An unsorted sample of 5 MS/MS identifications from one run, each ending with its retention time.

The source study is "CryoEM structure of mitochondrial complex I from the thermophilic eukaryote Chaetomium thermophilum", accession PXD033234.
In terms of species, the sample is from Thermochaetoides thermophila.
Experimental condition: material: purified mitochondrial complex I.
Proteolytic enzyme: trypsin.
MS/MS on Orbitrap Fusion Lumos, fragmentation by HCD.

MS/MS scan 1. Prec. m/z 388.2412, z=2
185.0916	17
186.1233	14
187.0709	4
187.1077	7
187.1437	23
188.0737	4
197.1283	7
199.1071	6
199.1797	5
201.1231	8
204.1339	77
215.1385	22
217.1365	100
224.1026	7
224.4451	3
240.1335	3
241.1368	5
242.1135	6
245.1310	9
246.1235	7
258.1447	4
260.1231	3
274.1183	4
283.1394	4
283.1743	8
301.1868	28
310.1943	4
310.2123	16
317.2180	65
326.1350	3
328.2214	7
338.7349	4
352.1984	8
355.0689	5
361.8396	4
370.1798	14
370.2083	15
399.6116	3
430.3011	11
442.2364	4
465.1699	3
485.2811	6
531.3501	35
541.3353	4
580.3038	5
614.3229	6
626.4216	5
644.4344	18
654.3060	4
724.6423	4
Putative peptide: MLTIIGK [99%]
Peak annotations:
y2	204.13
y3	317.22
y4	430.30
y5	531.35
y6	644.43
b2	245.13
y2-H2O	186.12
y2-NH3	187.11
y6-H2O	626.42
a2	217.14
internal LT-CO	187.14
internal LT-H2O	197.13
internal LT	215.14
internal LTI-H2O	310.21
internal LTI	328.22
Elution time: 36.1 minutes

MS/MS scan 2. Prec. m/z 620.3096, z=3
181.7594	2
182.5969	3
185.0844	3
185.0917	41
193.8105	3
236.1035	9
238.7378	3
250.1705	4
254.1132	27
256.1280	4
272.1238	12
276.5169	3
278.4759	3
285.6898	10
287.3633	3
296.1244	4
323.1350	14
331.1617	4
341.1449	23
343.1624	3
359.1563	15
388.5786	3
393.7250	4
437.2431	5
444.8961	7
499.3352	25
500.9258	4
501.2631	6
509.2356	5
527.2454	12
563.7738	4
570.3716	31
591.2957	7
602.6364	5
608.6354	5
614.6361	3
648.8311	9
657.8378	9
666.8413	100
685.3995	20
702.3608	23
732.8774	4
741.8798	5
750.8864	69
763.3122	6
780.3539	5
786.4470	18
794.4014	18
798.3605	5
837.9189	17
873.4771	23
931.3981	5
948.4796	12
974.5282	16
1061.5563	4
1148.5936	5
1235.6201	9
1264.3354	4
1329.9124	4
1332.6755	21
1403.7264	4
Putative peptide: SPSSPAPSSSTSTDAPVKR [99%]
Peak annotations:
y4	499.34
y4(2+)	250.17
y5	570.37
y5(2+)	285.69
y6	685.40
y7	786.45
y7(2+)	393.73
y8	873.48
y8(2+)	437.24
y9	974.53
y10	1061.56
y11	1148.59
y12	1235.62
y13	1332.68
y13(2+)	666.84
y14(2+)	702.36
y15(2+)	750.89
y16(2+)	794.40
y17(2+)	837.92
y18(3+)	591.30
b2	185.09
b3	272.12
b4	359.16
b6	527.25
b9	798.36
y13-H2O(2+)	657.84
y15-H2O(2+)	741.88
b3-H2O	254.11
b4-H2O	341.14
b6-H2O	509.24
b9-H2O	780.35
a4	331.16
prec-NH3(3+)	614.64
internal SPA	256.13
internal SSPA	343.16
Elution time: 22.9 minutes

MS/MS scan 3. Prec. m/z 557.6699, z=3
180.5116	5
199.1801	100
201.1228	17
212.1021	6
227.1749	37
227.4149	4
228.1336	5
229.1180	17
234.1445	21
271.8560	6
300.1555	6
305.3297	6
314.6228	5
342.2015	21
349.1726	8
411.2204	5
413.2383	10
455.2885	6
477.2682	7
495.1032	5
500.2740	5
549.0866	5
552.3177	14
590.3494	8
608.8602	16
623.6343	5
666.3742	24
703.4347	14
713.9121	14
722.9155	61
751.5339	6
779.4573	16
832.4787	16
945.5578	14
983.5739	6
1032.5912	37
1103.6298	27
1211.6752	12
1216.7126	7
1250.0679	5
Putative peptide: IILDLASLELLKDSK [99%]
Peak annotations:
y2	234.14
y3	349.17
y4	477.27
y5	590.35
y6	703.43
y7	832.48
y8	945.56
y9	1032.59
y10	1103.63
y10(2+)	552.32
y11	1216.71
y11(2+)	608.86
y12(2+)	666.37
y13(2+)	722.92
y14(2+)	779.46
b2	227.17
b4	455.29
y13-H2O(2+)	713.91
a2	199.18
internal SL	201.12
internal LD	229.12
internal DLA	300.16
internal ILD	342.20
internal LDLA	413.24
Elution time: 48.8 minutes

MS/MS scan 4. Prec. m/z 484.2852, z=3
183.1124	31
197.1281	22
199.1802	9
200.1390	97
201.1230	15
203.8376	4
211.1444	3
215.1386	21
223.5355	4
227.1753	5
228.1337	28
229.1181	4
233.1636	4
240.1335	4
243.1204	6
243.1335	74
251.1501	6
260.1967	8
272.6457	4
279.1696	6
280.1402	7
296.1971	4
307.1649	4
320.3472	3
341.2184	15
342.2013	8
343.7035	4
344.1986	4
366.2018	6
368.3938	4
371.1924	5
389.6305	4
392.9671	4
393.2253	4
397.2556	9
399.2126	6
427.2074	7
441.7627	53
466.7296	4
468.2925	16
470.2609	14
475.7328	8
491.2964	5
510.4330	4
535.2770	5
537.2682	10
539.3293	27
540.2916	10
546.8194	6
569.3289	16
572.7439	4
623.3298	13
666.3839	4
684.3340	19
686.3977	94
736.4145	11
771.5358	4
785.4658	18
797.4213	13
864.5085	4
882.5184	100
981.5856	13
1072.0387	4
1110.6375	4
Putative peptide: NLIEVPVFAAHLK [99%]
Peak annotations:
y2	260.20
y3	397.26
y4	468.29
y5	539.33
y6	686.40
y6(2+)	343.70
y7	785.47
y8	882.52
y8(2+)	441.76
y9	981.59
y9(2+)	491.30
y10	1110.64
b2	228.13
b3	341.22
b4	470.26
b5	569.33
b6	666.38
a2	200.14
internal VP	197.13
internal LI-CO	199.18
internal EV-CO	201.12
internal IE-CO	215.14
internal LI	227.18
internal EV	229.12
internal IE	243.13
internal HL	251.15
internal AAH	280.14
internal VPV	296.20
internal IEV	342.20
internal PVF	344.20
internal AAHL	393.23
internal FAAH	427.21
internal PVFAAH	623.33
Elution time: 44.2 minutes

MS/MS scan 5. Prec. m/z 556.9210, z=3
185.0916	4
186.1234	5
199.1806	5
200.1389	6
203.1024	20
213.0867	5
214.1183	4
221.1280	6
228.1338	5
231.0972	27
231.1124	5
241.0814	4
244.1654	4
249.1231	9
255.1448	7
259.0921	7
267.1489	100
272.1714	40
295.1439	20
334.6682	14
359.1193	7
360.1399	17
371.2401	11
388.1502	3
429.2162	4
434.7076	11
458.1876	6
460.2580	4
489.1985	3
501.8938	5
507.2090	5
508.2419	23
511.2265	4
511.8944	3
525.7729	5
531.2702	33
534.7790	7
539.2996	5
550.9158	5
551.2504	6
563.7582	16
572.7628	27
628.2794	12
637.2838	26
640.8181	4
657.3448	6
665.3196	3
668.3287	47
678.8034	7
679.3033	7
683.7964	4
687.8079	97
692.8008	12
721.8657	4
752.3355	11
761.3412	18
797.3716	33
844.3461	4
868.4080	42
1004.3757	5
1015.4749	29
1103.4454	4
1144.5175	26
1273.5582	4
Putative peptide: FFTEEFAEHC(cam)VPR [99%]
Peak annotations:
y2	272.17
y3	371.24
y3(2+)	186.12
y4	531.27
y5	668.33
y5(2+)	334.67
y6	797.37
y7	868.41
y7(2+)	434.71
y8	1015.47
y8(2+)	508.24
y9	1144.52
y9(2+)	572.76
y10	1273.56
y10(2+)	637.28
y11(2+)	687.81
y12(2+)	761.34
b2	295.14
y2-NH3	255.14
y9-H2O(2+)	563.76
y10-H2O(2+)	628.28
y11-H2O(2+)	678.80
y12-H2O(2+)	752.34
a2	267.15
prec-H2O(3+)	550.92
internal TE-CO	203.10
internal TE-H2O	213.09
internal FT-CO	221.13
internal TE	231.10
internal FT-H2O	231.11
internal EE-H2O	241.08
internal FT	249.12
internal EE	259.09
internal TEE	360.14
internal FTEE	507.21
prec-H2O(3+) iso1	551.25
y11-H2O(2+) iso1	679.30
Elution time: 36.6 minutes